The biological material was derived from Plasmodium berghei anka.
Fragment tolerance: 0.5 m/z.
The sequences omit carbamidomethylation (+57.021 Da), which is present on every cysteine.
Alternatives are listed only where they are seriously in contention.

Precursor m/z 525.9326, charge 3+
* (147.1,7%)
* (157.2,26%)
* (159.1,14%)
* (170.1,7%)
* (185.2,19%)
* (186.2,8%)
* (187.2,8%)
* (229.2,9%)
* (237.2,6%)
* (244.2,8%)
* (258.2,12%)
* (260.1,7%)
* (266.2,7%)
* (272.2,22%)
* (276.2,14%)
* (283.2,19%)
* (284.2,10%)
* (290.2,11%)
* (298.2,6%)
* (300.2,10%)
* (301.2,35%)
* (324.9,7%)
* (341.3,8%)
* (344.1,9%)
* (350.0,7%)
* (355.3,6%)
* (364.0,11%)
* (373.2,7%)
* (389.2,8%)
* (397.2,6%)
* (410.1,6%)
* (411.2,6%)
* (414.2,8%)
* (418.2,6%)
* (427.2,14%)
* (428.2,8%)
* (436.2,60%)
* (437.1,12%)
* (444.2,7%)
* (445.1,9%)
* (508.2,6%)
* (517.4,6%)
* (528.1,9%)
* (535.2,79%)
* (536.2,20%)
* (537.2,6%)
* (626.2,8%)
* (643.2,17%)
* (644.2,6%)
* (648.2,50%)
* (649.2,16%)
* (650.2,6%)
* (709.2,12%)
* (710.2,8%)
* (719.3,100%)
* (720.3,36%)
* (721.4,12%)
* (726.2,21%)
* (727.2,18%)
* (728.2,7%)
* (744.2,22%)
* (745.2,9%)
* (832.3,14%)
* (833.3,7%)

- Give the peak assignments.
  y(1) at 147.1, y(2) at 276.2, y(3) at 436.2, y(4) at 535.2, y(5) at 648.2, y(6) at 719.3, y(7) at 832.3, b(2) at 300.2, b(3) at 414.2, b(4) at 528.1, b(5) at 643.2, b(6) at 744.2, y(3)-H2O at 418.2, b(5)-NH3 at 626.2, b(6)-H2O at 726.2, a(2) at 272.2, y(3) isotope at 437.1, y(4) isotope at 536.2, b(5) isotope at 644.2, y(5) isotope at 649.2, y(6) isotope at 720.3, b(6) isotope at 745.2, y(7) isotope at 833.3

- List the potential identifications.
  WINNDTIAIVCEK, secure

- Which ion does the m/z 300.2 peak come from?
  Ion b(2) is the peak at m/z 300.2: the first 2 residues (WI), charge 1+.

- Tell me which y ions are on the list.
  y1, y2, y3, y4, y5, y6 and y7.

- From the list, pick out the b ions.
  b2, b3, b4, b5 and b6.

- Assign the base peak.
  It is y(6) at m/z 719.3: the last 6 residues (AIVCEK), charge 1+.